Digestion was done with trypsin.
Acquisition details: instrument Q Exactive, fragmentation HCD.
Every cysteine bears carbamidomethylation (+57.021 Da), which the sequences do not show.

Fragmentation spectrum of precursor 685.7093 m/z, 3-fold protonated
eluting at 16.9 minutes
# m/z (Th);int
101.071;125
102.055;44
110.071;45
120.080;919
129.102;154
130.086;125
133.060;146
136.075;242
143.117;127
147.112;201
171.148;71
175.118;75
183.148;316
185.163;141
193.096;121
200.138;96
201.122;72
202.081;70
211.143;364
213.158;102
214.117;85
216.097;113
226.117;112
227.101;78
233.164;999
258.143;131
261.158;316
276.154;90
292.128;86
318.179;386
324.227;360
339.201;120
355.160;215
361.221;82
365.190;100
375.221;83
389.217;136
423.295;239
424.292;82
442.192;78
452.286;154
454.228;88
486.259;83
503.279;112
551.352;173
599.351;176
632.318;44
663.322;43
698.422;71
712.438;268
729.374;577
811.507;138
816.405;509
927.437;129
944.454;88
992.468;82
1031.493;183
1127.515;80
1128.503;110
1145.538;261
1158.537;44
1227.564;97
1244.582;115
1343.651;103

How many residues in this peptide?
It contains 19 residues.

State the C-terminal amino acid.
Residue: lysine (K).

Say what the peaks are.
a(2) at 233.164; immonium F at 120.080; y(6) at 729.374; y(7) at 816.405; b(3) at 318.179; internal PI at 211.143; internal PII at 324.227; b(2) at 261.158; internal PI-CO at 183.148; b(7) at 712.438; y(10) at 1145.538; internal PIIV at 423.295; internal PEQ at 355.160; y(1) at 147.112; y(9) at 1031.493; b(6) at 599.351; y(1)-H2O at 129.102; internal IV-CO at 185.163; b(8) at 811.507; b(4) at 389.217; y(2)-H2O at 258.143; y(8)-NH3 at 927.437; y(1)-NH3 at 130.086; immonium Q at 101.071; internal IGAP at 339.201; internal SQ at 216.097; internal GAP at 226.117; y(4) at 503.279; y(10)-NH3 at 1128.503; internal IV at 213.158; y(6)(2+) at 365.190; y(2) at 276.154; internal PEQV at 454.228; y(8) at 944.454; internal VN at 214.117; y(4)-NH3 at 486.259; y(3) at 375.221; a(4) at 361.221; y(10)-H2O at 1127.515; internal QSPE at 442.192; internal PE at 227.101; internal NS at 202.081; immonium E at 102.055; y(5) at 632.318

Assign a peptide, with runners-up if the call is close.
FIGAPIIVVNSQSPEQVEK
P(correct): 0.99

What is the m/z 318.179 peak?
Identity of m/z 318.179: b(3) - the first 3 residues (FIG), charge 1+.

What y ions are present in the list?
y1, y2, y3, y4, y5, y6, y7, y8, y9 and y10.

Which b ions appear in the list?
b2, b3, b4, b6, b7 and b8.